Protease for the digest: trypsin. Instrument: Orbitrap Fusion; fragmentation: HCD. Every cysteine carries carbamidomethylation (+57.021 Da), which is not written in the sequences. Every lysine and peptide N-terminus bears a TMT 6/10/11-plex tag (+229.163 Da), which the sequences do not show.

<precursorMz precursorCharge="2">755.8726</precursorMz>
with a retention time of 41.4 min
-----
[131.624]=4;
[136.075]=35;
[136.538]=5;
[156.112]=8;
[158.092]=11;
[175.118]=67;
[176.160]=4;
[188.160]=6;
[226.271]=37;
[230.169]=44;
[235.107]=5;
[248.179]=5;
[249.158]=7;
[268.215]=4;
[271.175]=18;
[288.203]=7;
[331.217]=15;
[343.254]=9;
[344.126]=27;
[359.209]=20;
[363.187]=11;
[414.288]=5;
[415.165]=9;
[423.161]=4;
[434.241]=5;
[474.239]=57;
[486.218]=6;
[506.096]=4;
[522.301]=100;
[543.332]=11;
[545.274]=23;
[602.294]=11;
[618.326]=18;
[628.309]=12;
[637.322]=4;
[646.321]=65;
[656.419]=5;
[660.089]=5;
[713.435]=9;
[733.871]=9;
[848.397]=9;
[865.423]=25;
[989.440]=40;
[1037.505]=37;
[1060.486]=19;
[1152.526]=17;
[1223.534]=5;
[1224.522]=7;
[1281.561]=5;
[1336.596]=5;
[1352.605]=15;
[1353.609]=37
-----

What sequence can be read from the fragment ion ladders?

Neutral mass 1509.731 Da (precursor m/z 755.8726, 2+).

y series read C-terminus first; origin at water plus a proton (19.018):
y1 175.118: +156.100 = R
y2 288.203: +113.085 = L/I
y4 522.301: +234.098 = maybe A + Y, or F + S, or H + P; order not shown
y5 637.322: +115.021 = D
y7 865.423: +228.101 = maybe D + L/I, or E + V, or M + P, or N + N; order not shown
y9 1037.505: +172.082 = maybe A + T; order not shown
y10 1152.526: +115.021 = D
Mass difference, last y ion to MH+: 358.21 = E with the terminal +229.16

b series, N-terminal residue first, counted from a proton (1.007):
b1 359.209: +358.202 = E with the terminal +229.16
b2 474.239: +115.030 = D
b3 545.274: +71.035 = A
b4 646.321: +101.047 = T
b 989.440: +343.119 = a gap (residues unknown)
b 1060.486: +71.046 = A
b 1223.534: +163.048 = Y
Delta (MH+ - H2O - last b): 269.19 = maybe L/I + R; order not shown

The steps fix EDAT[228.101 Da]DAYLR, where a mass stands for residues that they leave open. I and L are not distinguished.

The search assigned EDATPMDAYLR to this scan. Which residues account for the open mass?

The gap of 228.101 is PM, calculated 228.093.
Its calculated mass is 1509.734 Da, and the precursor gives 1509.731.

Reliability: near certain, 99%
Fragment matches: 136.075 -> imm Y, 158.092 -> y1-NH3, 175.118 -> y1, 230.169 -> intact tag, 235.107 -> int(AY), 271.175 -> y2-NH3, 288.203 -> y2, 331.217 -> a1, 344.126 -> int(PMD), 359.209 -> b1, 415.165 -> int(PMDA), 434.241 -> y3-NH3, 474.239 -> b2, 522.301 -> y4, 545.274 -> b3, 618.326 -> a4, 628.309 -> b4-H2O, 637.322 -> y5, 646.321 -> b4, 848.397 -> y7-NH3, 865.423 -> y7, 989.440 -> b7, 1037.505 -> y9, 1060.486 -> b8, 1152.526 -> y10, 1223.534 -> b9